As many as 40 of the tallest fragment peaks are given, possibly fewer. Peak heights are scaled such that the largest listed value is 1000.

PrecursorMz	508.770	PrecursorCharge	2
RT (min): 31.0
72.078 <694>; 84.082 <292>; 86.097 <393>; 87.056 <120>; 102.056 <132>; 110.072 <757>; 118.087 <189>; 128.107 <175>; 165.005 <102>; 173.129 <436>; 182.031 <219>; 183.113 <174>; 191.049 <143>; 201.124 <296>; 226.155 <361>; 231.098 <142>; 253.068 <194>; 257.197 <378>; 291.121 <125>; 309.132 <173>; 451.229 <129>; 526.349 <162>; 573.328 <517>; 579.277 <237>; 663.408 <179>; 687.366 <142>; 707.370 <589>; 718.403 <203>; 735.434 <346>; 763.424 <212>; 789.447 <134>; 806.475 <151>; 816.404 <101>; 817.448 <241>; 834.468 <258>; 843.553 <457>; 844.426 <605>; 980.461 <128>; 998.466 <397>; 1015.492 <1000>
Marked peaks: 72.078 immonium V, 84.082 immonium K-NH3, 87.056 immonium N, 102.056 immonium E, 118.087 y1, 173.129 a2, 183.113 b2-H2O, 201.124 b2, 573.328 y5, 687.366 y6, 816.404 y7
Hits:
1. VTENPKTEV	very strong
Modified residues: none
Protein match: Insulin-like growth factor 1 receptor (IGF1R, P08069)
Protein positions: 683-691
Residues whose order the peaks leave open: V1-T2, P5-E8

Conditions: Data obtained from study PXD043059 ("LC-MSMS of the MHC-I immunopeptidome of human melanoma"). The sample analysed here came from Homo sapiens. Recorded for this sample: extract: MHC class I immunoprecipitated peptides. Digestion enzyme: none used. Spectrometer: orbitrap.